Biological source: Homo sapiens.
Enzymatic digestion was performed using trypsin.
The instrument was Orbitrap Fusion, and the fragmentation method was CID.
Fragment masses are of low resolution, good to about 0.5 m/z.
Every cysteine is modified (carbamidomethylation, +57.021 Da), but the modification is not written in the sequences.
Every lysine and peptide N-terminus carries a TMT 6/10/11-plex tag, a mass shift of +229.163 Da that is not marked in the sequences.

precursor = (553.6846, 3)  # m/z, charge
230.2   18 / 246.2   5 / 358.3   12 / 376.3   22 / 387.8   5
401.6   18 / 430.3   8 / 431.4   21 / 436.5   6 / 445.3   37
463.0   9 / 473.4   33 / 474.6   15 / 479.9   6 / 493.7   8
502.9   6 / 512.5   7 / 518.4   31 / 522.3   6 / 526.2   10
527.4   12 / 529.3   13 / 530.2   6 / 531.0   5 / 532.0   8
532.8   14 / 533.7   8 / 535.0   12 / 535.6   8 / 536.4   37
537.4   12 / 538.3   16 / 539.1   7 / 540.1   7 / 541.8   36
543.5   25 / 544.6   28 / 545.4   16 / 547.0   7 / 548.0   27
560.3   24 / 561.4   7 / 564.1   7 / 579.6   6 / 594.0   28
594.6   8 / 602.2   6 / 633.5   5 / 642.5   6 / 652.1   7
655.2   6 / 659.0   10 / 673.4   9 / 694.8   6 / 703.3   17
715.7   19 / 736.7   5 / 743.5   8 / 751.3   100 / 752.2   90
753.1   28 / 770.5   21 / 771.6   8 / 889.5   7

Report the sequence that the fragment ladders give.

The precursor m/z of 553.6846 at charge 3+ translates to a neutral mass of 1658.032 Da.

y ladder from the C-terminus, baseline water + proton = 19.018:
y1 376.3: +357.3 = K(+229.16)
y2 473.4: +97.1 = P
y3 560.3: +86.9 = S
y4 673.4: +113.1 = L/I
y5 770.5: +97.1 = P
From the last y ion up to MH+: 888.5 = a gap (residues unknown)

b ladder as read from the N-terminus, with a proton (1.007) as the base:
b2 715.7: +714.7 = a gap, perhaps K(+229.16) + Q, after taking off the terminal +229.16
b4 889.5: +173.8 = a mass that would fit S + S

The steps fix [714.7 Da][173.8 Da]PLSPK, where a mass stands for residues that they leave open. Each L may be isoleucine.

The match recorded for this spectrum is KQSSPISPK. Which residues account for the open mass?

714.7 Da is [TMT6plex]-K[TMT6plex]Q, whose residues add up to 714.479.
173.8 Da is SS, whose residues add up to 174.064.
Calculated mass 1658.034 Da; observed 1658.032 Da.

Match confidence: 99%
Annotation: 376.3 -> y1+, 473.4 -> y2+, 560.3 -> y3+, 673.4 -> y4+, 770.5 -> y5+, 715.7 -> b2+, 889.5 -> b4+, 445.3 -> b4++, 493.7 -> b5++, 594.0 -> b7++, 642.5 -> b8++, 358.3 -> y1-H2O+ or b2++, 541.8 -> b6-H2O++ or b6-NH3++, 548.0 -> precursor-H2O+++, 561.4 -> y3+ 13C, 771.6 -> y5+ 13C